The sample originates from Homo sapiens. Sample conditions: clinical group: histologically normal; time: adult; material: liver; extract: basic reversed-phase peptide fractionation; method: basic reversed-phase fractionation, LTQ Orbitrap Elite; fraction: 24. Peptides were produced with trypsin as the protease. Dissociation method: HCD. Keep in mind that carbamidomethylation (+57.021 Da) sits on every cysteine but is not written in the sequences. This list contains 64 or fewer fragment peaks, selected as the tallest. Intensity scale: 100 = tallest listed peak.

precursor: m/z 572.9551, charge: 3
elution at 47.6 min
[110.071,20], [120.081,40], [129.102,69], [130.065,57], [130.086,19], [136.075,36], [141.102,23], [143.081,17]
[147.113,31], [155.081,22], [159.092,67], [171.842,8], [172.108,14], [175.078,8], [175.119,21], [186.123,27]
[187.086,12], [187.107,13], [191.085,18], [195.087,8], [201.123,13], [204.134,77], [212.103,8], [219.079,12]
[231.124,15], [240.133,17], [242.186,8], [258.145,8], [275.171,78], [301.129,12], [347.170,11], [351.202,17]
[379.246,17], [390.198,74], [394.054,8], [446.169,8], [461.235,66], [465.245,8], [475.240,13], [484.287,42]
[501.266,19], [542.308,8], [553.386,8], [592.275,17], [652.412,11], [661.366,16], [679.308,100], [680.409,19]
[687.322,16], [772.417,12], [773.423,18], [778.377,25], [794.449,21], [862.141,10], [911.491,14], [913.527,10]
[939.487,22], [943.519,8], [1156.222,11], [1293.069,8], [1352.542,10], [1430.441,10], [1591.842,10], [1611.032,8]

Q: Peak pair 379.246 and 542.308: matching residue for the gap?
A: Delta = 163.062; match: tyrosine (Y) (residue mass 163.063).

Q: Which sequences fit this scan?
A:
1) LKHYGPGWVSMAN[Deamidated]AGK (0.99)

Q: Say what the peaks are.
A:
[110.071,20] [H immonium], [120.081,40] [unassigned], [129.102,69] [y1-H2O], [130.065,57] [unassigned], [130.086,19] [y1-NH3], [136.075,36] [Y immonium], [141.102,23] [unassigned], [143.081,17] [unassigned]
[147.113,31] [y1], [155.081,22] [internal GP], [159.092,67] [W immonium], [171.842,8] [unassigned], [172.108,14] [unassigned], [175.078,8] [unassigned], [175.119,21] [unassigned], [186.123,27] [y2-H2O]
[187.086,12] [unassigned], [187.107,13] [y2-NH3], [191.085,18] [internal SM-CO], [195.087,8] [unassigned], [201.123,13] [unassigned], [204.134,77] [y2], [212.103,8] [internal GPG], [219.079,12] [internal SM]
[231.124,15] [y5^2+], [240.133,17] [unassigned], [242.186,8] [b2], [258.145,8] [y3-NH3], [275.171,78] [y3], [301.129,12] [internal HY], [347.170,11] [unassigned], [351.202,17] [unassigned]
[379.246,17] [b3], [390.198,74] [y4], [394.054,8] [unassigned], [446.169,8] [unassigned], [461.235,66] [y5], [465.245,8] [unassigned], [475.240,13] [unassigned], [484.287,42] [unassigned]
[501.266,19] [unassigned], [542.308,8] [b4], [553.386,8] [unassigned], [592.275,17] [y6], [652.412,11] [unassigned], [661.366,16] [unassigned], [679.308,100] [y7], [680.409,19] [unassigned]
[687.322,16] [unassigned], [772.417,12] [unassigned], [773.423,18] [unassigned], [778.377,25] [y8], [794.449,21] [unassigned], [862.141,10] [unassigned], [911.491,14] [a8], [913.527,10] [unassigned]
[939.487,22] [b8], [943.519,8] [unassigned], [1156.222,11] [unassigned], [1293.069,8] [unassigned], [1352.542,10] [unassigned], [1430.441,10] [unassigned], [1591.842,10] [unassigned], [1611.032,8] [unassigned]

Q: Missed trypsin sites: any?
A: 1, namely after K2.

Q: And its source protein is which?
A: Peptidyl-prolyl cis-trans isomerase B (PPIB, P23284), residues 130 to 145.